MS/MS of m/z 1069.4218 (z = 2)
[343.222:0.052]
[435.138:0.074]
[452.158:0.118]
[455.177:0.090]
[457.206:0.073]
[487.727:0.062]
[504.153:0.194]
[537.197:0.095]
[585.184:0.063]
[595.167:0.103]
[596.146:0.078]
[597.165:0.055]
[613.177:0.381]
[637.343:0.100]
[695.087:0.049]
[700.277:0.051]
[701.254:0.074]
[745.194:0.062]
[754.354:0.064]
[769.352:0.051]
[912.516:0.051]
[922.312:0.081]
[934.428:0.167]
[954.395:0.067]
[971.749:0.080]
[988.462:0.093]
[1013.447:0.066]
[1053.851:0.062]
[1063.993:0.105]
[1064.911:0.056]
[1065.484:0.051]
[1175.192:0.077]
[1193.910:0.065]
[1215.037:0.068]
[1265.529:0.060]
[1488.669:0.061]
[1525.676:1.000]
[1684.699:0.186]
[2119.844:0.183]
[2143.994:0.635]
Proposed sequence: EC(cam)YC(cam)PPDFPSALYC(cam)DSR(cit) (unlikely, 30%); alternatively EC(cam)YC(cam)PPDFPSALYC(cam)DSR picked at isotope +1 (unlikely, 5%)
A deamidated peptide is hard to tell from a heavier isotope of the unmodified one.
Neutral mass: 2136.829 Da
Peak annotations (best match): 435.14 -> b3-H2O, 457.21 -> int(PPDF), 585.18 -> a4, 595.17 -> b4-H2O, 613.18 -> b4, 701.25 -> y5, 922.31 -> b7, 954.40 -> y8-H2O, 1525.68 -> y13

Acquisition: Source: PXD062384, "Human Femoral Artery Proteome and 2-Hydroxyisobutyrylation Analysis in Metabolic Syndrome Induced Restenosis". Taxonomy: Homo sapiens. Digestion of the proteins employed trypsin. Spectrometer: timsTOF Pro. Fragments with a clear isotope pattern were recalculated as singly charged ions.